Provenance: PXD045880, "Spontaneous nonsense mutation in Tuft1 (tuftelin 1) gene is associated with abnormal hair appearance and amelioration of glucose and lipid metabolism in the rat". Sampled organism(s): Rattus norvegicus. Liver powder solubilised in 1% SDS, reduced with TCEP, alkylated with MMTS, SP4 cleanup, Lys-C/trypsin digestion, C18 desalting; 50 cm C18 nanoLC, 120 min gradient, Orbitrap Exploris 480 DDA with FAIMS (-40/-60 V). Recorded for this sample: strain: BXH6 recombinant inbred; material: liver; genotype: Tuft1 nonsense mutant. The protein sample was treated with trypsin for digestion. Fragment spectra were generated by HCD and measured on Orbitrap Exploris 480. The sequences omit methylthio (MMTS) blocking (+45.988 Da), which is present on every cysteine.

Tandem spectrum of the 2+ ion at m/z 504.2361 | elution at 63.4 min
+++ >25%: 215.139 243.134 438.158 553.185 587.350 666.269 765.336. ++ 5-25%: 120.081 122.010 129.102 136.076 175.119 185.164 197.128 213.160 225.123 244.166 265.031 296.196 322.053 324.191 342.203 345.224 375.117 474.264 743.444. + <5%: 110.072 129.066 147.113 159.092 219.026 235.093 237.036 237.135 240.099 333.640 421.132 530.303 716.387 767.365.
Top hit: ELVLDNCR, probability 99%
PTMs: only the fixed ones; Calculated monoisotopic mass: 1006.4576 Da; Share of listed intensity explained: 66%; Cleavages seen: 5 of 7; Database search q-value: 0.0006; From protein: Acidic leucine-rich nuclear phosphoprotein 32 family member A (Anp32a, P49911); Location: 21-28; Species: Rattus norvegicus; Residues the ladder does not order: E1-L2, N6-C7
Ion assignments: y1 (175.119); internal LV-CO (185.164); internal LV (213.160); a2 (215.139); b2-H2O (225.123); b2 (243.134); b3-H2O (324.191); y5++ (333.640); b3 (342.203); y3-NH3 (421.132); y3 (438.158); y4 (553.185); y5 (666.269); y6 (765.336)